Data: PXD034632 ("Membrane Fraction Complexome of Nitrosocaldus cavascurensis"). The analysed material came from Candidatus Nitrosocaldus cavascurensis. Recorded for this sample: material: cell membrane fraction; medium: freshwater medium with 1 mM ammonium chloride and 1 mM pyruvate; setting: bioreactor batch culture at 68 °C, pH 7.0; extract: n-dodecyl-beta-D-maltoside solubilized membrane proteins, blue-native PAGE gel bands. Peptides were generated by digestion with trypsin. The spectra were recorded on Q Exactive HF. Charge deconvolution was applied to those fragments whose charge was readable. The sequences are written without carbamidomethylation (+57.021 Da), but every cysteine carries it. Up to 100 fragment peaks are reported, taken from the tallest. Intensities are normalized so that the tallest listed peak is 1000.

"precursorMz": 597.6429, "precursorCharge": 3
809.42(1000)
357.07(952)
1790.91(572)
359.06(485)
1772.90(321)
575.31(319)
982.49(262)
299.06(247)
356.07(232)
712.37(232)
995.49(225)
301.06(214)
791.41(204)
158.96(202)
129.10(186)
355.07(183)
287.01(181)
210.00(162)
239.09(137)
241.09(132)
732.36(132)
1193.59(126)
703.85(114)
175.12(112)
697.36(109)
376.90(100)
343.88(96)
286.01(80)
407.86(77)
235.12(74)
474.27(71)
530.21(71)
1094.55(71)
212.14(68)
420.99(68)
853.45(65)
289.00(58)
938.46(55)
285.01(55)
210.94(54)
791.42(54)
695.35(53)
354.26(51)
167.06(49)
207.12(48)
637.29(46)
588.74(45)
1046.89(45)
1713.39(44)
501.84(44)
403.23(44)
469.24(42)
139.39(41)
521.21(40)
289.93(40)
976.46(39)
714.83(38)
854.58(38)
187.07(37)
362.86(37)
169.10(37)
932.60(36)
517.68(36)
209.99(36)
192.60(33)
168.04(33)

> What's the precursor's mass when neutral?
With 1.00728 as the proton mass, (m/z − 1.00728) × 3 = 1789.907 Da.

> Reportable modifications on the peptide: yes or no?
No, none.

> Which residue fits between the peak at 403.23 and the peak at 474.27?
The gap amounts to 71.04; the matching residue is alanine (A) at residue mass 71.04.

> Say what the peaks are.
y1	175.12
y3	403.23
y4	474.27
y5	575.31
y6	712.37
y7	809.42
y8	938.46
y9	995.49
y10	1094.55
y14^2	703.85
y15^2	732.36
b8	697.36
b10	853.45
b11	982.49
y6-NH3	695.35
y7-H2O	791.41
p	1790.91
internal PGGTVG	469.24

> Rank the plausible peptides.
KAQGPGGTVGEPHTAVER (confident)

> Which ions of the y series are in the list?
y1, y3, y4, y5, y6, y7, y8, y9, y10, y14 and y15.